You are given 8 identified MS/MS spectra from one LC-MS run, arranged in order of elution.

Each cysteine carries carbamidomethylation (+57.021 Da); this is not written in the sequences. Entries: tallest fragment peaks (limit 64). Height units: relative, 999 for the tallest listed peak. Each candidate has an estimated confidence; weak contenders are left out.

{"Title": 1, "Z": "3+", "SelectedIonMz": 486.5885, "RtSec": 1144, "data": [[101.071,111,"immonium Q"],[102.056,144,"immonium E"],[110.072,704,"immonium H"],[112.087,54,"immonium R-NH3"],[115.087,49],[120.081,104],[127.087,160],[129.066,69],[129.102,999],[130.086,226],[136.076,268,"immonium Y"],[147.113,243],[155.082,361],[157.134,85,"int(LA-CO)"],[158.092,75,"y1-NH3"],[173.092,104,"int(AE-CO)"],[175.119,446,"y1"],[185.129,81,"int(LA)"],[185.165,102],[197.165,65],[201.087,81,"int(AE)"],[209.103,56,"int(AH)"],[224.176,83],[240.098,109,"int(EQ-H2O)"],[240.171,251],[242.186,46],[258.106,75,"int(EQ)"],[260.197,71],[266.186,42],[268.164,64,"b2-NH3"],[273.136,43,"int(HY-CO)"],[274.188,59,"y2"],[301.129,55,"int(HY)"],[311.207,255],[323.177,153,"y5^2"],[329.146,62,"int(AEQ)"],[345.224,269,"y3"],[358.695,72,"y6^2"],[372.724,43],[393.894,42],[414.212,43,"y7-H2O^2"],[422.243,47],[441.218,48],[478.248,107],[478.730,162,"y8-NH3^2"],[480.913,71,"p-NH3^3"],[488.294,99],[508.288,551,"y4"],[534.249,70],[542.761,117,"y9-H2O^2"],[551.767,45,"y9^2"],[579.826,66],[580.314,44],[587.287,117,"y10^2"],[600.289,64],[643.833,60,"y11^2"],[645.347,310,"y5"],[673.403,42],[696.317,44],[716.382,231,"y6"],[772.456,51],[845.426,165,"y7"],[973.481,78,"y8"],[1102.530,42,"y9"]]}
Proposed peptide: [Carbamyl]-KLAEQEAHYAVR (prob. 0.99)
Molecular formula: C63H100N20O20 | Explained intensity: 57% | Source protein: GTPase IMAP family member 4 (GIMAP4, Q9NUV9)

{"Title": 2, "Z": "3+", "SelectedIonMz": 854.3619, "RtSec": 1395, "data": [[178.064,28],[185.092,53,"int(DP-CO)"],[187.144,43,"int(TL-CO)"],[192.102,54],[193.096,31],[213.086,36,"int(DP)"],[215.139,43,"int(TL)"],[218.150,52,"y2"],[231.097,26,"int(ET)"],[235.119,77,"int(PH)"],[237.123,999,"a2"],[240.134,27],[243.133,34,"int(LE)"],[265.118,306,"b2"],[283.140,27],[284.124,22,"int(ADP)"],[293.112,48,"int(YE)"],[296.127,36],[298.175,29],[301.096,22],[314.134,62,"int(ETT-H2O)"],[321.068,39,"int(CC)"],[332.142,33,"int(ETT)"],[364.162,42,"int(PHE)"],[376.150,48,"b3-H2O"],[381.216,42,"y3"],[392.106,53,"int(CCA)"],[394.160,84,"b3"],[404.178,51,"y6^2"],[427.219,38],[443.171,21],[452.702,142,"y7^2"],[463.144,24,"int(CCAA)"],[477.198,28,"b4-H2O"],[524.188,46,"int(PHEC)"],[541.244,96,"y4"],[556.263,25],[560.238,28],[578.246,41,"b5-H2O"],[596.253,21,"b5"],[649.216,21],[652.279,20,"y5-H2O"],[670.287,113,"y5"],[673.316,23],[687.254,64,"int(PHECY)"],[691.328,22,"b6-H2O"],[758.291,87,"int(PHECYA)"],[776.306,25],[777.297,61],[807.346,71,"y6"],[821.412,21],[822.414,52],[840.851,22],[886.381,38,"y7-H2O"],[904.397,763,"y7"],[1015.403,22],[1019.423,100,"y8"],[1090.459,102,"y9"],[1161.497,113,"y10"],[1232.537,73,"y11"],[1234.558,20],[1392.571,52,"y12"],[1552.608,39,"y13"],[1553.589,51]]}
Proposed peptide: TYETTLEK[Carbamyl]CCAAADPHECYAK (prob. 0.99)
Molecular formula: C106H161N29O39S3 | Explained intensity: 86% | Source protein: Albumin (ALB, P02768)

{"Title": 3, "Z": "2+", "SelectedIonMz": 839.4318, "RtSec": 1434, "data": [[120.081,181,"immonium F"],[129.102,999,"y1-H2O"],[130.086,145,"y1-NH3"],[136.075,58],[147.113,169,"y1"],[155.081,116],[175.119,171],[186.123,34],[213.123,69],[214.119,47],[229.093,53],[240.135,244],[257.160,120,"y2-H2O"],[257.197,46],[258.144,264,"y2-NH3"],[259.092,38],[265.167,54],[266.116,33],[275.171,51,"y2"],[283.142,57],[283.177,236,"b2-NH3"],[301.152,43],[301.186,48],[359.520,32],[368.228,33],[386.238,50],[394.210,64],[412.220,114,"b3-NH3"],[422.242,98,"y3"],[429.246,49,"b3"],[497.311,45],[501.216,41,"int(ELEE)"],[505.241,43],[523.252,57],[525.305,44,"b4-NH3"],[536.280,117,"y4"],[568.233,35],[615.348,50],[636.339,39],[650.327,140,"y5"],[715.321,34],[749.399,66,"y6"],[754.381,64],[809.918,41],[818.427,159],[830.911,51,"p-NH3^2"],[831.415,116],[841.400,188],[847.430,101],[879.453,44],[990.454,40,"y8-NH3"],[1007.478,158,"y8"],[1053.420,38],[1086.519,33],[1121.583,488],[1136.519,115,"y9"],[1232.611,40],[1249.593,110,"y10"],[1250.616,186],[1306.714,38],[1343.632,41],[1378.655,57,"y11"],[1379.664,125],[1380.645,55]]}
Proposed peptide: [Carbamyl]-KKELEEEVNNFQK (prob. 0.90)
Molecular formula: C72H116N20O26 | Explained intensity: 50% | Source protein: Septin-11 (SEPTIN11, Q9NVA2)

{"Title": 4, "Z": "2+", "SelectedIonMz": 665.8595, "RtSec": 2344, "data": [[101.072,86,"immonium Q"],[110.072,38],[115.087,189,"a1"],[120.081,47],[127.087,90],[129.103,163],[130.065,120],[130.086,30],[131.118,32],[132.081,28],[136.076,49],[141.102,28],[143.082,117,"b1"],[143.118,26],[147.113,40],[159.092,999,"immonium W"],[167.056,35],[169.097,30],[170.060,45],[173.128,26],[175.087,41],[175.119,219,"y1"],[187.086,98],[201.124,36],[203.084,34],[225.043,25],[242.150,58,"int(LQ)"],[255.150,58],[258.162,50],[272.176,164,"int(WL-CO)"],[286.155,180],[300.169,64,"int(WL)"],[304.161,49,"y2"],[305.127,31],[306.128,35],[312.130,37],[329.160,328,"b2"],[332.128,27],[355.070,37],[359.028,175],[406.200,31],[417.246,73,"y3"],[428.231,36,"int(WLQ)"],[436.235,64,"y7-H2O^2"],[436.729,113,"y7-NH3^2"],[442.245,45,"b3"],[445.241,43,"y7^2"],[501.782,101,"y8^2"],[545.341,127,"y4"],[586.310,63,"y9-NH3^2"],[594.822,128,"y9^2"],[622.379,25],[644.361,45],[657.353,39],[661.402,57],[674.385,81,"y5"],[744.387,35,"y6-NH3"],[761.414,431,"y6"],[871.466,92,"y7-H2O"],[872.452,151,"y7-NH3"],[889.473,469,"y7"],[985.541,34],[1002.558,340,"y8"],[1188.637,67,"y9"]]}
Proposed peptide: [Carbamyl]-VWLQSEKLER (prob. 0.99)
Molecular formula: C59H95N17O18 | Explained intensity: 71% | Source protein: Endoplasmic reticulum aminopeptidase 1 (ERAP1, Q9NZ08)

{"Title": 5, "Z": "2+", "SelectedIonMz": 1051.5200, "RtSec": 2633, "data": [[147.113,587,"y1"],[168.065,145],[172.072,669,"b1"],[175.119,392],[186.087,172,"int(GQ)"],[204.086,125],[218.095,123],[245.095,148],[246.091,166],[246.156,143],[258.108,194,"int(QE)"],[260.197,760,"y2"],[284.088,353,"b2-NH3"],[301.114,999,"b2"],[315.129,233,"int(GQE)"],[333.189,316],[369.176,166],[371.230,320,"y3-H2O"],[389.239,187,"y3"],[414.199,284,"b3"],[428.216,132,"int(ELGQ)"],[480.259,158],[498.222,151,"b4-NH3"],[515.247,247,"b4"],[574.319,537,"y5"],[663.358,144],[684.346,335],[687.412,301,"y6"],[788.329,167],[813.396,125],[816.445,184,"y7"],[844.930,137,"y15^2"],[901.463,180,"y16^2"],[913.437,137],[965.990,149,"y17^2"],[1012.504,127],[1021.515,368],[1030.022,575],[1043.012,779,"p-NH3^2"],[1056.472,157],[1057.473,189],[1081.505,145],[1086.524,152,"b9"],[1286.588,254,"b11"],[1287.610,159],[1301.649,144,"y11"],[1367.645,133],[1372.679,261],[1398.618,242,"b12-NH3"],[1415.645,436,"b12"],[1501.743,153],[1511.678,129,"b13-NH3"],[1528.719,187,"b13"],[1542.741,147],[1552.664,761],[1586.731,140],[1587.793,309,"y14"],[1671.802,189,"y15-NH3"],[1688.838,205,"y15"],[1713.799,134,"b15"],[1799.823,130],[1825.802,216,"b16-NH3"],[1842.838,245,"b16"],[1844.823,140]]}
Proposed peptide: [Carbamyl]-QELTSQAERAEELGQELK (prob. 0.99)
Molecular formula: C86H144N26O35 | Explained intensity: 62% | Source protein: Nuclear mitotic apparatus protein 1 (NUMA1, Q14980)

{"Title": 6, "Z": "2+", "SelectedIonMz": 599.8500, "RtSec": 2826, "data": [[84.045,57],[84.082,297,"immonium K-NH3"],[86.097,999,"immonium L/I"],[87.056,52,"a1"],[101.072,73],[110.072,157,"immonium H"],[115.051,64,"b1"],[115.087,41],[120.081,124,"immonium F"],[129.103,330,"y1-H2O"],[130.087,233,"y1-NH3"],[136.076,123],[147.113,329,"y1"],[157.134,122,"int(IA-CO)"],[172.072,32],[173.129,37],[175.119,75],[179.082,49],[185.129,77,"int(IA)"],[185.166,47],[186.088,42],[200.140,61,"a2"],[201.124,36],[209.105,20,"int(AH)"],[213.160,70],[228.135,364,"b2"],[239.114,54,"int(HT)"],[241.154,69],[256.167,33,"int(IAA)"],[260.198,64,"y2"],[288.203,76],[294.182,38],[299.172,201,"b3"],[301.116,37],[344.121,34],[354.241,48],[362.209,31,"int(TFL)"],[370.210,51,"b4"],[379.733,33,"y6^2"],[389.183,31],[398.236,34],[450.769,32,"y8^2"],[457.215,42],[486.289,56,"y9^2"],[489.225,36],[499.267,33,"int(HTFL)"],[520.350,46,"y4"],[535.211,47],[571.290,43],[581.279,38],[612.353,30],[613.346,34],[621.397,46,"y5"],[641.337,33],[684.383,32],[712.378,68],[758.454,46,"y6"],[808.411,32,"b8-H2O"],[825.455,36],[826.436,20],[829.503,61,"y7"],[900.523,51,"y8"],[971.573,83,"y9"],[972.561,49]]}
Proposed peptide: [Carbamyl]-AIAAAHTFLLK (prob. 0.99)
Molecular formula: C56H91N15O14 | Explained intensity: 73% | Source protein: Cartilage-associated protein (CRTAP, O75718)

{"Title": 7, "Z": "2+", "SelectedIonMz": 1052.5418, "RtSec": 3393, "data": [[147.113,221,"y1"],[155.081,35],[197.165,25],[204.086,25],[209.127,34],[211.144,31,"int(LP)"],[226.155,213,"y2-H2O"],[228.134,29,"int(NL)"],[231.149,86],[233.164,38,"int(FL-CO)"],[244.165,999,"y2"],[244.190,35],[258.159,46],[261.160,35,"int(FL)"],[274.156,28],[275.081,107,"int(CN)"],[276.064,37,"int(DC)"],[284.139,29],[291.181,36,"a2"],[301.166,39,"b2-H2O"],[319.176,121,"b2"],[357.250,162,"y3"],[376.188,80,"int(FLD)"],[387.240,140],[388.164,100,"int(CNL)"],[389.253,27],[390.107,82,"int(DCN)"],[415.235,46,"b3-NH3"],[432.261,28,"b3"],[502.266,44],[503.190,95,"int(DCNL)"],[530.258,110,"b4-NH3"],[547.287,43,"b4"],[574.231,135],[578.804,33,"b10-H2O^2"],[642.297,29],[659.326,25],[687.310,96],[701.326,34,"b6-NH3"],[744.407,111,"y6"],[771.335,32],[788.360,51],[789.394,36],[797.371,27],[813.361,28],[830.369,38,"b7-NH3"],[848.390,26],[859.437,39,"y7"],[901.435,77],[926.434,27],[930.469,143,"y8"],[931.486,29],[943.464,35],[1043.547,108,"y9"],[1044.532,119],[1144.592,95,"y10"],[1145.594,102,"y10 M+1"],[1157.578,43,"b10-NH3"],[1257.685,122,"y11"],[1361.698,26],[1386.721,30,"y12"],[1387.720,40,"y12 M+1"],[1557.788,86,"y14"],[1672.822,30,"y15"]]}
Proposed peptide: [Carbamyl]-KFLDGNELTLADCNLLPK (prob. 0.99)
Molecular formula: C92H150N24O30S | Explained intensity: 73% | Source protein: Chloride intracellular channel protein 1 (CLIC1, O00299)

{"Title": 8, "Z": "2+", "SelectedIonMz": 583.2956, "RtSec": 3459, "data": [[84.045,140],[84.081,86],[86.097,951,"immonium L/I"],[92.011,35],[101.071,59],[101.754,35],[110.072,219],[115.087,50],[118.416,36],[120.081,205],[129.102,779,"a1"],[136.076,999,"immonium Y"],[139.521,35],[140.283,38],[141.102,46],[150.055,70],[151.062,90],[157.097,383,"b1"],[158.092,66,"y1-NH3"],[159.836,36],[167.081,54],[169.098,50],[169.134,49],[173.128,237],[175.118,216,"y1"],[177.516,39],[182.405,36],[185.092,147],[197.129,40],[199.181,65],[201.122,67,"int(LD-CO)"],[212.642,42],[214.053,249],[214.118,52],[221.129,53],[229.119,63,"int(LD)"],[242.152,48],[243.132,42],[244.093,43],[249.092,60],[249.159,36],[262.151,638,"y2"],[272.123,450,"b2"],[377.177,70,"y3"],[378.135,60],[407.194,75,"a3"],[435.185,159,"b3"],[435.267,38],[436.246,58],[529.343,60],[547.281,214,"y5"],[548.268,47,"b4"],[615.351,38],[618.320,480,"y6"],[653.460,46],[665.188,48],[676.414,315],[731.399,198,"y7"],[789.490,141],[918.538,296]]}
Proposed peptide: [Carbamyl]-IDYIAGLDSR (prob. 0.99)
Molecular formula: C50H80N14O18 | Explained intensity: 62% | Source protein: Adenine phosphoribosyltransferase (APRT, P07741)

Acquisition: The sample originates from Homo sapiens. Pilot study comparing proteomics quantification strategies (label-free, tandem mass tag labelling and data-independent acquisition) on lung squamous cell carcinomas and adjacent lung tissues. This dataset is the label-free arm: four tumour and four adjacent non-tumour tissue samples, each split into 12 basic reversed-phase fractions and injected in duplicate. Recorded for this sample: material: lung tissue; clinical group: lung squamous cell carcinoma tumor; method: label-free LC-MS/MS, Q Exactive, basic reversed-phase fractionation; fraction: bRPLC fraction 03. The proteins had been digested by trypsin. Tandem mass spectra were obtained by HCD.